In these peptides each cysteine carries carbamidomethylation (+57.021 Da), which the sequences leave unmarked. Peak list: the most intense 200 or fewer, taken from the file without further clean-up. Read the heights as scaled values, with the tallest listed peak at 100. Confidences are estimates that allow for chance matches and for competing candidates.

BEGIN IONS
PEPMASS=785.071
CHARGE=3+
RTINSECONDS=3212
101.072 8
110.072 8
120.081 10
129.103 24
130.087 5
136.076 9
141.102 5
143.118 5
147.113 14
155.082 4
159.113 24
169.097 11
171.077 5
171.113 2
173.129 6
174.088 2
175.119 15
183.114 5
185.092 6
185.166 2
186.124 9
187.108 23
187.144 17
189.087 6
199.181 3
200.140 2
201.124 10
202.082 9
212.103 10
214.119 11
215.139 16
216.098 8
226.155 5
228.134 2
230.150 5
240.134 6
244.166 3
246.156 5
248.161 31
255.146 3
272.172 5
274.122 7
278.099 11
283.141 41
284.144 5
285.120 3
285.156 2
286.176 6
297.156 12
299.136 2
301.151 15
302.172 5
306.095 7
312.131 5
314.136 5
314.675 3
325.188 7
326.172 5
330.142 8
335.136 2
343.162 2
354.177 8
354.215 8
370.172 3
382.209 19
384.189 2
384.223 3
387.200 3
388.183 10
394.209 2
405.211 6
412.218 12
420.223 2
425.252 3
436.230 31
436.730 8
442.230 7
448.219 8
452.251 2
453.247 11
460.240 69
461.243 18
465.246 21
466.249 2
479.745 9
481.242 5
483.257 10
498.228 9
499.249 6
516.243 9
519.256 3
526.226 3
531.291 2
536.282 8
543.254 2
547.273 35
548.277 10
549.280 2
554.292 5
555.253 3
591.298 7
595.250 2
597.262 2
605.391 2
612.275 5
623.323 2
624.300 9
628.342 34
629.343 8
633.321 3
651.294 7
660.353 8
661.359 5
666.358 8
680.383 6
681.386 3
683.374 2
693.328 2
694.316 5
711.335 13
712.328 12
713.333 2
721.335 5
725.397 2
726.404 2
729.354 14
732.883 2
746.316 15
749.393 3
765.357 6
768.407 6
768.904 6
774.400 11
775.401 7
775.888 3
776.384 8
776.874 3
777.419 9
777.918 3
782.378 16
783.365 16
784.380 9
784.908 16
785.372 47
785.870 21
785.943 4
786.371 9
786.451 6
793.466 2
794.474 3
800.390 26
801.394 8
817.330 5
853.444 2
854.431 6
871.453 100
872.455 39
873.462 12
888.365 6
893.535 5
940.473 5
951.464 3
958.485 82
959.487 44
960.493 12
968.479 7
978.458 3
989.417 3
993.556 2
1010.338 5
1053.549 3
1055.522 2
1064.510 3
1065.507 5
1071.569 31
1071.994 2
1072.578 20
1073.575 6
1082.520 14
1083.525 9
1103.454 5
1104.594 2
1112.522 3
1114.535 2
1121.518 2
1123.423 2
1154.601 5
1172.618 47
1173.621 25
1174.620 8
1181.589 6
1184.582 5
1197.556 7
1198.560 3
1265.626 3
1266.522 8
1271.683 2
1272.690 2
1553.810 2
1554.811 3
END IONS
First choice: SVNSQGGVAPANVTLSPNLSPDTK
Match confidence: confident
Molecular formula: C99H165N29O37
Calculated mass: 2352.1921 Da
Matched intensity: 68%
Protein match: FERM, ARHGEF and pleckstrin domain-containing protein 1 (FARP1, Q9Y4F1)
Protein positions: 484-507
Protein's organism: Homo sapiens
Precursor neutral mass: 2352.191 Da
Residues the ladder does not order: S1-V2, G6-V8, P10-A11, P21-D22
Fragment matches: y1 at 147.11, y2 at 248.16, y4 at 460.24, y5 at 547.27, y6 at 660.35, y7 at 774.40, y8 at 871.45, y8^2 at 436.23, y9 at 958.49, y9^2 at 479.75, y10 at 1071.57, y11 at 1172.62, y12 at 1271.68, y15 at 1553.81, y15^2 at 777.42, b2 at 187.11, b3 at 301.15, b4 at 388.18, b5 at 516.24, b8 at 729.35, b9 at 800.39, b11 at 968.48, b12 at 1082.52, b13 at 1181.59, y1-H2O at 129.10, y1-NH3 at 130.09, y2-H2O at 230.15, y4-H2O at 442.23, y8-H2O at 853.44, y8-NH3 at 854.43, y9-H2O at 940.47, y10-H2O at 1053.55, y11-H2O at 1154.60, y15-H2O^2 at 768.41, y15-NH3^2 at 768.90, b2-H2O at 169.10, b3-H2O at 283.14, b4-H2O at 370.17, b5-H2O at 498.23, b6-H2O at 555.25, b7-H2O at 612.28, b8-NH3 at 712.33, b9-H2O at 782.38, b9-NH3 at 783.37, b12-H2O at 1064.51, b12-NH3 at 1065.51, a2 at 159.11, internal VA-CO at 143.12, internal VA at 171.11, internal VT-CO at 173.13, internal NS-CO at 174.09, internal VT-H2O at 183.11, internal SP at 185.09, internal VN-CO at 186.12, internal TL-CO at 187.14, internal NL-CO at 200.14, internal VT at 201.12, internal NS at 202.08, internal PN at 212.10, internal VN at 214.12, internal TL at 215.14, internal SQ at 216.10, internal NL at 228.13, internal APA at 240.13, internal ANV at 285.16, internal SPN at 299.14, internal TLS at 302.17, internal NSQ-H2O at 312.13, internal PDT at 314.14, internal PNL at 325.19, internal NSQ at 330.14, internal APAN at 354.18, internal PANV at 382.21, internal LSPN at 412.22, internal PANVT at 483.26, internal PNLSPD at 624.30, immonium Q at 101.07, b3-H2O+i at 284.14, y8^2+i at 436.73, y4+i at 461.24, y5+i at 548.28, y5+2i at 549.28, y6+i at 661.36, b8-NH3+i at 713.33, y7+i at 775.40, y15^2+i at 777.92, b9+i at 801.39, y8+i at 872.46, y8+2i at 873.46, y9+i at 959.49, y9+2i at 960.49, y10+i at 1072.58, y10+2i at 1073.58, b12+i at 1083.53, y11+i at 1173.62, y11+2i at 1174.62, y12+i at 1272.69, y15+i at 1554.81

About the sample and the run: Organism of origin: Homo sapiens. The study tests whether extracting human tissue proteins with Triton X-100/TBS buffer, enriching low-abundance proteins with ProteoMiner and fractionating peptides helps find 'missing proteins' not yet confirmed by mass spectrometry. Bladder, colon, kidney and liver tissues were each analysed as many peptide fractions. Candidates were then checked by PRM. Conditions of this sample: material: kidney tissue; method: LC-MS/MS, Q Exactive HF. Precursor fragmentation: HCD.